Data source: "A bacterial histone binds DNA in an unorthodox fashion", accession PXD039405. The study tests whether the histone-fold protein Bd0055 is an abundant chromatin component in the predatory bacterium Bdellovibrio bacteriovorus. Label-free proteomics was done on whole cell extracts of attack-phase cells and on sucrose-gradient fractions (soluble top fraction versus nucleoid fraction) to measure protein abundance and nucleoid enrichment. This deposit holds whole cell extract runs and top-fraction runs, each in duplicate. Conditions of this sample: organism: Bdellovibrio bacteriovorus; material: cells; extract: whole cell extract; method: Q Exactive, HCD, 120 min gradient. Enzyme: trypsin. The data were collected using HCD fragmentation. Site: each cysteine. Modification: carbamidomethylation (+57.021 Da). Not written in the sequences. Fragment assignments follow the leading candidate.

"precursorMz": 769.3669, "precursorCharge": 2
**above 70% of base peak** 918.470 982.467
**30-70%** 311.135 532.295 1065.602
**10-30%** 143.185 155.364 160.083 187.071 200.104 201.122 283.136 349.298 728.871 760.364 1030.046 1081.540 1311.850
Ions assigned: y4 (532.295), y8 (982.467), y9 (1081.540), b2 (200.104), y8-CH4SO (918.470), b3-NH3 (311.135), parent-H2O++ (760.364)
Plausible peptides: {"QAQEVSAEYPM(+15.99)IR": "highly likely"}
Elemental formula: C65H104N18O23S
Mass error: -3.2 ppm
Intensity explained: 61%
Cleavages seen: 4 of 12
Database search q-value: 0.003
From protein: MutS-like mismatch repair protein, ATPases (mutS, Q6MJ71)
Residues: 122-134
Species: Bdellovibrio bacteriovorus
Observed mass: 1536.719 Da
Order not fixed by the main ion series: Q1-A2, Q3-E4, S6-Y9, P10-R13